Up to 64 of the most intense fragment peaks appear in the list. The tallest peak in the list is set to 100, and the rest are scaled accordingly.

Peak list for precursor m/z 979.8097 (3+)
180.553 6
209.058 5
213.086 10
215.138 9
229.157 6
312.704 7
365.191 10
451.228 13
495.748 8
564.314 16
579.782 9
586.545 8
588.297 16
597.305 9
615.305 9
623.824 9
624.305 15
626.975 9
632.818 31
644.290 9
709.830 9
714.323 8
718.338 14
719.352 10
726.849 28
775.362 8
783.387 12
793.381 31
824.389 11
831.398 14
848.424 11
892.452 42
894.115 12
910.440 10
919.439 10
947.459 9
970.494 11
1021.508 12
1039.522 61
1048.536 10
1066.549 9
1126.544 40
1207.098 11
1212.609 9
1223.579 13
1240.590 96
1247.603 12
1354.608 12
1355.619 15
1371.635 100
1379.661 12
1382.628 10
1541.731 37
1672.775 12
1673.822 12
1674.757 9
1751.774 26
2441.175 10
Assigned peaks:
451.228 → y3 +FER
564.314 → y4 +I
793.381 → y6 +ND
892.452 → y7 +V
1039.522 → y8 +F
1126.544 → y9 +S
1240.590 → y10 +N
1371.635 → y11 +M
1541.731 → y13 +GI
1672.775 → y14 +M
597.305 → b11 2+
632.818 → b12 2+ +A
726.849 → b14 2+ +MG
783.387 → b15 2+ +I
775.362 → y6-H2O
1021.508 → y8-H2O
1223.579 → y10-NH3
1354.608 → y11-NH3
588.297 → b11-H2O 2+
1247.603 → b12-NH3
624.305 → b12-NH3 2+
718.338 → b14-NH3 2+
213.086 → internal-PD
1355.619 → y11-NH3 isotope
Putative peptide: (carb)-QVHPDTGISSKAMGIMNSFVNDIFER selected as M+1 (prob. 0.90)
Formula: C126H198N36O41S2
Theoretical neutral mass: 2935.3957 Da
Intensity explained: 66%
Stretches of unproven order: Q1-K11, N21-D22, F24-R26

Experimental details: Sample source (organism): Homo sapiens. Sample details: material: cell lysate tryptic digest; method: 1D RP UHPLC-MS/MS, 600 min gradient. enzyme=trypsin. Fragment ions were generated by HCD.